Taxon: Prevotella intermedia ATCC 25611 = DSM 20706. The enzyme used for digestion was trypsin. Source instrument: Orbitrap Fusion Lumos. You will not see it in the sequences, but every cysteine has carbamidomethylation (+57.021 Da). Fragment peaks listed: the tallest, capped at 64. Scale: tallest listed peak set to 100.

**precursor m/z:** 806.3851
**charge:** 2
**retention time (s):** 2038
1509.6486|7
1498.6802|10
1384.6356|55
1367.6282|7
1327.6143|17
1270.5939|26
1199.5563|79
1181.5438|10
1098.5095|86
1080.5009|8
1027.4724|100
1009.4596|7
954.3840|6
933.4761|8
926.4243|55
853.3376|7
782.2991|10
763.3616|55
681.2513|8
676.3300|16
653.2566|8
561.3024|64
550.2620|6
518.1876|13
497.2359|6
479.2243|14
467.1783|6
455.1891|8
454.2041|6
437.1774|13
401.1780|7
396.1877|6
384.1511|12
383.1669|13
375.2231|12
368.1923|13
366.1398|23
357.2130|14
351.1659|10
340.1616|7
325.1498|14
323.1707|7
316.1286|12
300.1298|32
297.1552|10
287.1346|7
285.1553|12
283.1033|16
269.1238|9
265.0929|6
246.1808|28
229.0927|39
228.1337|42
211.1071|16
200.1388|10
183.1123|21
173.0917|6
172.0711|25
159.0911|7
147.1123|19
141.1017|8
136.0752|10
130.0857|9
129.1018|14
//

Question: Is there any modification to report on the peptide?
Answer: No, there is none to report.

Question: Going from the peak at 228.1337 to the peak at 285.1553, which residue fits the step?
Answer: The gap is 57.0216, which matches glycine (G), residue mass 57.0215.

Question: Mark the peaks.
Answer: y1 +K (147.11), y2 +V (246.18), y3 +E (375.22), y4 +W (561.30), y5 +D (676.33), y6 +S (763.36), y7 +Y (926.42), y8 +T (1027.47), y9 +A (1098.51), y10 +T (1199.56), y11 +A (1270.59), y12 +G (1327.61), y13 +G (1384.64), y14 +N (1498.68), b2 +IN (228.13), b3 +G (285.16), y1-H2O (129.10), y1-NH3 (130.09), y3-H2O (357.21), y8-H2O (1009.46), y9-H2O (1080.50), y10-H2O (1181.54), b2-NH3 (211.11), b4-NH3 (325.15), b5-NH3 (396.19), b6-NH3 (497.24), a2 (200.14), internal-NG (172.07), internal-AT (173.09), internal-NGG (229.09), internal-GGAT (287.13), internal-NGGA (300.13), internal-WE (316.13), internal-TYSD (467.18), internal-SDWE (518.19), Y immonium (136.08), W immonium (159.09)

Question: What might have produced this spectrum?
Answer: INGGATATYSDWEVK
Estimated confidence: 99%

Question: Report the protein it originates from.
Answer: Lipocalin-like domain-containing protein (CTM50_11430, A0A246ESX7), residues 84 to 98; number of other genes with the same peptide: 7.

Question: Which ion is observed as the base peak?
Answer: What appears at m/z 1027.4724 is y8, namely the last 8 residues (TYSDWEVK), charge 1+.